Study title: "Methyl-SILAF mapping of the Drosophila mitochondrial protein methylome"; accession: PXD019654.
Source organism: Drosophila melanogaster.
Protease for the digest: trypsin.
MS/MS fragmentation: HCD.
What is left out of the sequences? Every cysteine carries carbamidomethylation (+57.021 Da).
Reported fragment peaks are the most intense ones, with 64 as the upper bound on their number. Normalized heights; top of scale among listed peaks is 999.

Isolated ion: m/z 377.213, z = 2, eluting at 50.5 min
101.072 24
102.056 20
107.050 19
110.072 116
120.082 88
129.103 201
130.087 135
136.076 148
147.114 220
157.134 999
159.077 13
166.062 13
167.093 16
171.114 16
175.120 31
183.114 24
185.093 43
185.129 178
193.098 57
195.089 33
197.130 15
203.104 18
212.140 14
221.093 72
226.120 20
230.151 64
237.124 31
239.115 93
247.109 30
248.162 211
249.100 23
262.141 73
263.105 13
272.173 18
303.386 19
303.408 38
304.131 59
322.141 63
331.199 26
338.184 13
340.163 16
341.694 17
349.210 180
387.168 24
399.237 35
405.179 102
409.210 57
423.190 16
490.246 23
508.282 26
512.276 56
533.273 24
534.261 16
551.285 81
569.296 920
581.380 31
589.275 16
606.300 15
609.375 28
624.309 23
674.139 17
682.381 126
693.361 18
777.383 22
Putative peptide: ALGYTTK [very high, 99%]
PTMs: none
Formula: C34H56N8O11
From protein: Voltage-dependent anion-selective channel (porin, Q94920)
Residues: 169-175
Species: Drosophila melanogaster
Neutral mass: 752.411 Da
Order taken from the database: none
What each peak is: y1-H2O = 129.103; y1-NH3 = 130.087; immonium Y = 136.076; y1 = 147.114; a2 = 157.134; LG internal = 171.114; TT-H2O internal = 185.093; b2 = 185.129; GY-CO internal = 193.098; TT internal = 203.104; GY internal = 221.093; y2-H2O = 230.151; y2 = 248.162; GYT-H2O internal = 304.131; GYT internal = 322.141; y3-H2O = 331.199; y6^2 = 341.694; y3 = 349.210; GYTT internal = 423.190; y4 = 512.276; y5-H2O = 551.285; y5 = 569.296; y6 = 682.381